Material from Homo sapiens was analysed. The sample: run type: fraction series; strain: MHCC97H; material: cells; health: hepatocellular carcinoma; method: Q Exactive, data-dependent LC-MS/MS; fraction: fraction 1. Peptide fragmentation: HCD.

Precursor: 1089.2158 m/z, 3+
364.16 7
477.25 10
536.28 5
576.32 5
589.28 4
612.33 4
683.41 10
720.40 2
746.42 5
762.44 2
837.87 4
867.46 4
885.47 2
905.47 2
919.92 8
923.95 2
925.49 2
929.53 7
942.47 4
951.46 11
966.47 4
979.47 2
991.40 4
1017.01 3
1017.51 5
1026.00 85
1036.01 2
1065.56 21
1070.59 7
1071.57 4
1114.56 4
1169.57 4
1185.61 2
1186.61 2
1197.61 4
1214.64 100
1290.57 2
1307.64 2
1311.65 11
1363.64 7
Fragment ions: y7 762.44 | y8 925.49 | y10 1169.57 | y12 1363.64 | y17++ 919.92 | y19++ 1026.00 | y19-H2O++ 1017.01 | b10-H2O 1197.61 | y19-H2O++ iso1 1017.51
Plausible peptides:
  IDAWM[Oxidation]LDILKIVSSSDVGHDEYSTQSLVK (uncertain)
Neutral mass: 3264.626 Da